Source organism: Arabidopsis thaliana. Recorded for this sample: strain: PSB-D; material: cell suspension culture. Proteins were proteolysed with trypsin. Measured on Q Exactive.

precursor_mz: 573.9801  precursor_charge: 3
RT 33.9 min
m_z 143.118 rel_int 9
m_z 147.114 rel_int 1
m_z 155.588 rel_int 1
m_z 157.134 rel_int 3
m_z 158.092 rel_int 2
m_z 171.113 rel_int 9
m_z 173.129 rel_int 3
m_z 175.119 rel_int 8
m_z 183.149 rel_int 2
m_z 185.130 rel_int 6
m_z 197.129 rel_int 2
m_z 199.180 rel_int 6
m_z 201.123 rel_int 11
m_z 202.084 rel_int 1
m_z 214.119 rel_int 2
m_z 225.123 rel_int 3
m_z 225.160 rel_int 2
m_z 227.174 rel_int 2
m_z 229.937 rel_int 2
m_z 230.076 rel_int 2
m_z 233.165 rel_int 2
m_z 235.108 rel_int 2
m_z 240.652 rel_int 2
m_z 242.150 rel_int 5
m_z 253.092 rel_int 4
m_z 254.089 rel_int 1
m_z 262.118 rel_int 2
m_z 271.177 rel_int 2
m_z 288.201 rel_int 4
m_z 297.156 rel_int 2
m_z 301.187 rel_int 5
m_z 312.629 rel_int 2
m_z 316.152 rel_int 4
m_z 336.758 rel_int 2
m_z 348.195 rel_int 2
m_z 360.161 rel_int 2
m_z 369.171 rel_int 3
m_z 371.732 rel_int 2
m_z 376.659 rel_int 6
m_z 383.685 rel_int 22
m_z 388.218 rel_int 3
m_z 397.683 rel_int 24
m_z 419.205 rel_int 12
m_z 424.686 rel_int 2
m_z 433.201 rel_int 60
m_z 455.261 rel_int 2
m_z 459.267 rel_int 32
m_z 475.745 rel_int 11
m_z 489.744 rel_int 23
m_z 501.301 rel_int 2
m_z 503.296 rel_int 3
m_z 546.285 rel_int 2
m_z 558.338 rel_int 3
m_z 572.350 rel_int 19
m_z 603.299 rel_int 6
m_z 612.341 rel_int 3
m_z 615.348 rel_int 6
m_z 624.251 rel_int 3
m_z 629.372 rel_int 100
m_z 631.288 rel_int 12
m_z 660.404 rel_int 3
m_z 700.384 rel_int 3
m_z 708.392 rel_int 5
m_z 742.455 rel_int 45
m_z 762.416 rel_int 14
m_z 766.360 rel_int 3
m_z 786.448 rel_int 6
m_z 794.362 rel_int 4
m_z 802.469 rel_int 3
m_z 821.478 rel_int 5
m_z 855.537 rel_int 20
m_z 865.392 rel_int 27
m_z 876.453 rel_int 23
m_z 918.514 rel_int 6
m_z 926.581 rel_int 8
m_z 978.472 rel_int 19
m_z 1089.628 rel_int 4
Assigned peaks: 175.119 y1, 288.201 y2, 459.267 y4, 572.350 y5, 629.372 y6, 742.455 y7, 371.732 y7++, 855.537 y8, 926.581 y9, 1089.628 y10, 242.150 b2, 631.288 b5, 316.152 b5++, 794.362 b6, 397.683 b6++, 865.392 b7, 433.201 b7++, 978.472 b8, 489.744 b8++, 546.285 b9++, 158.092 y1-NH3, 271.177 y2-NH3, 612.341 y6-NH3, 225.123 b2-NH3, 424.686 b7-NH3++, 603.299 a5, 766.360 a6, 157.134 int(AL-CO), 185.130 int(AL), 199.180 int(LL-CO), 227.174 int(LL), 235.108 int(YA), 253.092 int(HD)
First choice: LQHDHYALLGLGNLR (99%)
PTMs: none | Chemical formula: C77H122N24O21 | Monoisotopic mass: 1718.9216 Da | Mass error: -1.8 ppm | Explained intensity: 68% | Cleavages seen: 10 of 14
Probable second peptide in the scan: GLVNFNISGPK [z=2] - 147.114 y1, 171.113 b2, 301.187 y3, 388.218 y4, 501.301 y5, 615.348 y6, 762.416 y7, 876.453 y8